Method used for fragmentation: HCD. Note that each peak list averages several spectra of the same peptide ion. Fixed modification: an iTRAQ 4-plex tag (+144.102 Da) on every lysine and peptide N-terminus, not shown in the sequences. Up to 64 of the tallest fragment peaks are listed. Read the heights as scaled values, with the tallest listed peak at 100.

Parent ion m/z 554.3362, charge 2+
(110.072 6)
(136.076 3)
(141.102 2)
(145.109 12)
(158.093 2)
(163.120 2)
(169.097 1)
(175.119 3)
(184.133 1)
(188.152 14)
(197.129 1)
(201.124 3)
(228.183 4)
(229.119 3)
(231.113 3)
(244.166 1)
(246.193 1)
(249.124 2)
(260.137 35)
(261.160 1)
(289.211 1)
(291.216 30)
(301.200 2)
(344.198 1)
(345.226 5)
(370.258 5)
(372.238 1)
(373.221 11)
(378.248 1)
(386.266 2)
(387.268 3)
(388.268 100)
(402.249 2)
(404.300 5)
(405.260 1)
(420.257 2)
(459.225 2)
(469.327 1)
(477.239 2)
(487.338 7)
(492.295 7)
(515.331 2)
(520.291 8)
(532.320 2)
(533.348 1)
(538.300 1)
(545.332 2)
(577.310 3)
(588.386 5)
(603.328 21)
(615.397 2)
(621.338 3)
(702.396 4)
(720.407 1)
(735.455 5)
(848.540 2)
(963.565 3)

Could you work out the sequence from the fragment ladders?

Charge 2+ and m/z 554.3362 put the neutral mass of the precursor at 1106.658 Da.

The y series is read from the C-terminus and starts from water plus a proton (19.018):
y1 291.216: +272.198 = K(+144.10)
y2 388.268: +97.052 = P
y3 487.338: +99.070 = V
y4 588.386: +101.048 = T
y5 735.455: +147.069 = F
y6 848.540: +113.085 = L/I
Subtract the last y ion from the whole peptide (MH+): 259.13 = D with the terminal +144.10

With a proton (1.007) as the starting point, the b ladder from the N-terminus reads:
b1 260.137: +259.130 = D with the terminal +144.10
b2 373.221: +113.084 = L/I
b3 520.291: +147.070 = F
b4 621.338: +101.047 = T
b5 720.407: +99.069 = V
Subtract the last b ion from the whole peptide (MH+, less water): 369.25 = a mass that would fit K(+144.10) + P

matched_peptide = DIFTVPK; calculated_mass = 1106.658 Da. These steps cannot tell L from I.

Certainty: high
Fragment ions:
145.109 → intact tag
197.129 → int(VP)
201.124 → int(TV)
231.113 → int(FT-H2O)
249.124 → int(FT)
260.137 → b1+
261.160 → int(IF)
291.216 → y1+
345.226 → a2+
370.258 → y2-H2O+
373.221 → b2+
388.268 → y2+
469.327 → y3-H2O+
487.338 → y3+
492.295 → a3+
520.291 → b3+
545.332 → parent-H2O++
588.386 → y4+
603.328 → b4-H2O+
621.338 → b4+
702.396 → b5-H2O+
720.407 → b5+
735.455 → y5+
848.540 → y6+